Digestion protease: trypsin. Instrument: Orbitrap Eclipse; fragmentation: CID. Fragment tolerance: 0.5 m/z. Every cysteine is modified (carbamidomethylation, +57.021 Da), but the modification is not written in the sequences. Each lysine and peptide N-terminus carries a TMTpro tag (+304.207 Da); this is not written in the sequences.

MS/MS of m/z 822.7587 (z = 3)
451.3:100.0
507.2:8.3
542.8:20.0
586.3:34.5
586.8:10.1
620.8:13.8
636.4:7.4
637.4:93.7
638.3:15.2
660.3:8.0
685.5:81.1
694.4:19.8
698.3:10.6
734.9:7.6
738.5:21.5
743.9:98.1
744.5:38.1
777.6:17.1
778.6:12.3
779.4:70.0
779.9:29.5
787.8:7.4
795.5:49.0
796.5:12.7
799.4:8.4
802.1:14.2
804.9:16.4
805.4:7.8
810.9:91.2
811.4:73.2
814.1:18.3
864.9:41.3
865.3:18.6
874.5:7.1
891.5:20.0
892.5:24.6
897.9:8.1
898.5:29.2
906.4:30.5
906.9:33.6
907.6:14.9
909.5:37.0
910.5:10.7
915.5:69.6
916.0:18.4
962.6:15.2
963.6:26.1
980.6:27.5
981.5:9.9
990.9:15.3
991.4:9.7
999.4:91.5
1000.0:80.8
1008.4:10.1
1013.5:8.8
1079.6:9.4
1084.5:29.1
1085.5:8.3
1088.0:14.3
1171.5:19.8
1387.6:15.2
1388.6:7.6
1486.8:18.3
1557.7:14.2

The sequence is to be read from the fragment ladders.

Charge 3+ and m/z 822.7587 put the neutral mass of the precursor at 2465.254 Da.

Beginning at water plus a proton (19.018), read the y ions from the C-terminus:
y1 451.3: +432.3 = K(+304.21)
y2 637.4: +186.1 = W
y3 738.5: +101.1 = T
y4 795.5: +57.0 = G
y5 909.5: +114.0 = N
y6 980.6: +71.1 = A
y7 1079.6: +99.0 = V
Interval from the last y ion to the full peptide (MH+): 1386.7 = unidentified residues

Beginning at a proton (1.007), read the b ions from the N-terminus:
b 698.3: +697.3 = unidentified residues
b 799.4: +101.1 = T
b 898.5: +99.1 = V
b 1013.5: +115.0 = D
b 1084.5: +71.0 = A
b 1171.5: +87.0 = S
b 1387.6: +216.1 = a gap that could be D + T, or E + S
b 1486.8: +99.2 = V
b 1557.7: +70.9 = A

Partial sequence: <gap 697.3>TVDAS<gap 216.1>VANGTWK.

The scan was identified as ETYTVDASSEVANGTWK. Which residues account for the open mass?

Gap 697.3 -> [+304.2071]-ETY (697.361)
Gap 216.1 -> SE (216.075)
The whole peptide comes to 2465.257 Da, against 2465.254 measured.

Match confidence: 99%
Fragment ions:
451.3	y1
507.2	a2 or b6^2
586.3	b8^2
620.8	b9-H2O^2
637.4	y2
638.3	y2 isotope
685.5	b10-H2O^2
694.4	b10^2
698.3	b3
734.9	b11-H2O^2
738.5	y3
743.9	b11^2
777.6	y4-H2O
779.4	b12^2
795.5	y4
796.5	y4 isotope
799.4	b4
864.9	b14^2
891.5	y5-H2O
892.5	y5-NH3
898.5	b5
906.4	b15-H2O^2
909.5	y5
910.5	y5 isotope
915.5	b15^2
962.6	y6-H2O
963.6	y6-NH3
980.6	y6
981.5	y6 isotope
999.4	b16-H2O^2
1013.5	b6
1079.6	y7
1084.5	b7
1085.5	b7 isotope
1171.5	b8
1387.6	b10
1388.6	b10 isotope
1486.8	b11
1557.7	b12